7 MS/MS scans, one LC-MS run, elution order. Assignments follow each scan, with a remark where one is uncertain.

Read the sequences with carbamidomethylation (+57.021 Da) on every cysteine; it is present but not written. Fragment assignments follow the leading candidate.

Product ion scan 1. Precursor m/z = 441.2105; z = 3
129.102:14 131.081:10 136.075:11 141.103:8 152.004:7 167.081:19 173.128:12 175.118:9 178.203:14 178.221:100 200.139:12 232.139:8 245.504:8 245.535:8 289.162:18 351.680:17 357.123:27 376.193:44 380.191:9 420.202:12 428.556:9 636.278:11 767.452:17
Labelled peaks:
y1 +R 175.118
y2 +G 232.139
y3 +G 289.162
y4 +S 376.193
b3-H2O 357.123
Best match: EMNLESK[GG]SGGR
Estimated confidence: good, 90%
Alternatives: none
Mass error: +0.3 ppm | Explained intensity: 26%

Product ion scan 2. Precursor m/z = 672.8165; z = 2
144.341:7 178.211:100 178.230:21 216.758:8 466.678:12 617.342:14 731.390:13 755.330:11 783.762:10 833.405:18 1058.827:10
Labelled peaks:
y4 617.342
y5 +N 731.390
Best match: TDSYFNPK[GG]MK
Estimated confidence: tentative, 50%
Alternatives: TDSYFNPKMK[GG] (speculative, 10%); anything else (tentative, 40%)
Localization is not certain.

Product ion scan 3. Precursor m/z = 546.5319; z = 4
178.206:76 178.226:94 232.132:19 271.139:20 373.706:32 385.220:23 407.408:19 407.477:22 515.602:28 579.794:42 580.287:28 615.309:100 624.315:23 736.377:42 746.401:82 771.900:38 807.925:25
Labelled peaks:
y7 746.401
y7(2+) 373.706
y11(2+) 579.794
y12(2+) +A 615.309
y13(2+) +K[GG] 736.377
y14(2+) +A 771.900
AAK[GG] internal 385.220
Best match: QAGLEAAAK[GG]ATSSHPNSTSLK
Estimated confidence: good, 90%
Alternatives: none
Mass error: +0.3 ppm | Explained intensity: 50%

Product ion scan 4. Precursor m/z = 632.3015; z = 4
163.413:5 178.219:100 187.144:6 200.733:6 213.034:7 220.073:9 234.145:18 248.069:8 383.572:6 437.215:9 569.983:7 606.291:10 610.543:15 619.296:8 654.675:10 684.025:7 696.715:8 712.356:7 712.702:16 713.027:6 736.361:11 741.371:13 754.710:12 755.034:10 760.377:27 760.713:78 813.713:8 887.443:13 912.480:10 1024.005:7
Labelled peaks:
y2 +SK 234.145
y5 +K[GG]ME 736.361
y6(2+) +H 437.215
y14(2+) 912.480
y17(3+) +SSH 712.356
y18(3+) +S 741.371
y19(3+) +G 760.377
y20(3+) +C 813.713
y20(4+) 610.543
b2 +SC 248.069
a2 220.073
Best match: SCGSSSHENRPLDLLHK[GG]MESK
Estimated confidence: good, 90%
Alternatives: none
Mass error: +0.7 ppm | Explained intensity: 30%

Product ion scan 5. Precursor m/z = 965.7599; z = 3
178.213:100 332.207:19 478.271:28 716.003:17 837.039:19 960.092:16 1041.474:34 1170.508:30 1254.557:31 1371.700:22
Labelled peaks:
y4 478.271
y18(2+) 1041.474
y20(2+) +EE 1170.508
y22(2+) +PA 1254.557
precursor-NH3(3+) 960.092
Best match: WNSPAEEGSSDCEVFSK[GG]NHAAPFSK
Estimated confidence: tentative, 60%
Alternatives: anything else (tentative, 40%)

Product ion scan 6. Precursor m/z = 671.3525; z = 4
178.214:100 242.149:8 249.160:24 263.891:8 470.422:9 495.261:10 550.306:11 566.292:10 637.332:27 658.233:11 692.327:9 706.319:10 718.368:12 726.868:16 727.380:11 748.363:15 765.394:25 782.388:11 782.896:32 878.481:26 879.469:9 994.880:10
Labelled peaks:
y4 495.261
y5 +A 566.292
y6 +A 637.332
y7 +Q 765.394
y8 +L 878.481
b11(2+) 718.368
b12(2+) +Q 782.388
y7-NH3 748.363
a2 249.160
Best match: LYGFK[GG]IHPMAYQLQLQAASNFK
Estimated confidence: good, 90%
Alternatives: none
Mass error: +0.8 ppm | Explained intensity: 40%

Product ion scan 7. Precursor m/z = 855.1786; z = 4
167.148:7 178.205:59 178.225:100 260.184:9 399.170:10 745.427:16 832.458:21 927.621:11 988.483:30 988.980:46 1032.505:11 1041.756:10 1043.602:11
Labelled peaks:
y6 745.427
y7 +S 832.458
y16(2+) 988.483
y16(2+) iso1 988.980
Best match: DDIQALDIFLANLPEAK[GG]CSEEVSPM[Oxidation]QLIK
Estimated confidence: tentative, 60%
Alternatives: anything else (tentative, 40%)

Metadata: Sample origin: Homo sapiens. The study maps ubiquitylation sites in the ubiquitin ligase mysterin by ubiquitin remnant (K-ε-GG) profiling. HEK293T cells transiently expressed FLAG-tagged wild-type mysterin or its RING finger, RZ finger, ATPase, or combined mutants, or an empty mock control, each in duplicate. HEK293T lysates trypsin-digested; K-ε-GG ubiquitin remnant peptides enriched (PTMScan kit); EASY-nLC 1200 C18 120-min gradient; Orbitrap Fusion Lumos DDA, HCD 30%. The sample: strain: HEK293T; material: cells; genotype: mysterin ATPase mutant (K2426A/K2775A) overexpression; extract: K-ε-GG ubiquitin remnant peptide enrichment. The protease used was trypsin. The mass spectrometer used was Orbitrap Fusion Lumos, with HCD as the fragmentation method.